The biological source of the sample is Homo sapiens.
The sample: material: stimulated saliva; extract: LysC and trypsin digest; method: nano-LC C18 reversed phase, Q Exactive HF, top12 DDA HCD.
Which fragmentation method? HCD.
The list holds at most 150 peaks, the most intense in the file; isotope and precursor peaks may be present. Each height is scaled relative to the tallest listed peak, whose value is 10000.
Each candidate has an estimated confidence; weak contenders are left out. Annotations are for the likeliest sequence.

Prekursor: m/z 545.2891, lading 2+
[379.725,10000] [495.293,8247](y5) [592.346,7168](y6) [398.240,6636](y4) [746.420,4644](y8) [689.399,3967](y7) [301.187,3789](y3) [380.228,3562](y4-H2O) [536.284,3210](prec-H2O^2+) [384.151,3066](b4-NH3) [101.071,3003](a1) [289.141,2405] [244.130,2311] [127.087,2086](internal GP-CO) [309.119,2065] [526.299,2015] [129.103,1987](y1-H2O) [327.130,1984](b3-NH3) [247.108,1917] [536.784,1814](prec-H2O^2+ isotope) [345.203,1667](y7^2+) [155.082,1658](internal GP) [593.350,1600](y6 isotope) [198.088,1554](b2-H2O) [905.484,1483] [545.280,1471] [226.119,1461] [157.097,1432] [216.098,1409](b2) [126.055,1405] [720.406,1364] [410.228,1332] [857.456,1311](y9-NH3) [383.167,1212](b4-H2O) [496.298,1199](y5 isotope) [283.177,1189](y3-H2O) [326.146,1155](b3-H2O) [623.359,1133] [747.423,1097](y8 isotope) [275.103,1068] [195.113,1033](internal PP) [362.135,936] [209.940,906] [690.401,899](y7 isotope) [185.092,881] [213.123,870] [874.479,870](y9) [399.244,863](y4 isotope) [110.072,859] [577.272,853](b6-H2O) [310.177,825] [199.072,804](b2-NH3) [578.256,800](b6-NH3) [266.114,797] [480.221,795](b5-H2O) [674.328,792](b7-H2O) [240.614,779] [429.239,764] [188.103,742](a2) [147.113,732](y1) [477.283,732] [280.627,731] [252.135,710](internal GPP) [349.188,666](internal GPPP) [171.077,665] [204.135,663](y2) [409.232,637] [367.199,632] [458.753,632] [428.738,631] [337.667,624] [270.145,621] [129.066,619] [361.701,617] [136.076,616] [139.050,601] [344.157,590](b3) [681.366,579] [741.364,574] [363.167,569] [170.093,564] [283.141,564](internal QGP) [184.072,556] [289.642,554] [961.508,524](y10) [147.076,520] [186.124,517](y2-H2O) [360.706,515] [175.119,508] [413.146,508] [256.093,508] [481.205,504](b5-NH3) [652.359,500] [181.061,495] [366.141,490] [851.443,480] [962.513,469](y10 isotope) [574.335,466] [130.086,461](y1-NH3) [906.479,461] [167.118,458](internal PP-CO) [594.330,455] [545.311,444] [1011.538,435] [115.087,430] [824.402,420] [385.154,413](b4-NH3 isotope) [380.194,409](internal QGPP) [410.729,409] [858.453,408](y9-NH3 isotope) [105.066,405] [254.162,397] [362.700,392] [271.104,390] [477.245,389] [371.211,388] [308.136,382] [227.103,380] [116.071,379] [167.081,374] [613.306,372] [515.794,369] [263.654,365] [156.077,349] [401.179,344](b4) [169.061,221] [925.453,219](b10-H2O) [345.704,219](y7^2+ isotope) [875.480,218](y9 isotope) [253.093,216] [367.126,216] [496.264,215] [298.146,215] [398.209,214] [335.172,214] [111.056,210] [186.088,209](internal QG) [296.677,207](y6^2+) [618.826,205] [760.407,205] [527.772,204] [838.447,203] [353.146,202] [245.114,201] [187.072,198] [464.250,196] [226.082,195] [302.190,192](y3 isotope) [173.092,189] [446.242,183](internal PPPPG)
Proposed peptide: QSQGPPPPPGK
Reliability: confident
Modified residues: none | Chemical formula: C48H76N14O15 | Precursor mass error: +2.0 ppm | Backbone bonds with an ion: 10 of 10